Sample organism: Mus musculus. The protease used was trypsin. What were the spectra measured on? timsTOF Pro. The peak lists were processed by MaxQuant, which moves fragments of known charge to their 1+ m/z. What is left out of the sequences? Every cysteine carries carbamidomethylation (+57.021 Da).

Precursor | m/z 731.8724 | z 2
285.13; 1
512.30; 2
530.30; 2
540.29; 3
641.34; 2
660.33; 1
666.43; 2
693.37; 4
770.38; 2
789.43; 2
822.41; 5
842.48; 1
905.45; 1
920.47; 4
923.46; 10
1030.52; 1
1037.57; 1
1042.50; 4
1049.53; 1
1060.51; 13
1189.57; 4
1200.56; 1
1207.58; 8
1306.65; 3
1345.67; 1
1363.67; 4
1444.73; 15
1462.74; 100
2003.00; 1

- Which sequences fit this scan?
  VGVFHTEYGALNR (confidence 99%)

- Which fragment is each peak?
  y5 = 530.30, y6 = 693.37, y7 = 822.41, y8 = 923.46, y9 = 1060.51, y10 = 1207.58, y11 = 1306.65, y12 = 1363.67, b5 = 540.29, b6 = 641.34, b7 = 770.38, y8-H2O = 905.45, y9-H2O = 1042.50, y10-H2O = 1189.57, a5 = 512.30, prec = 1462.74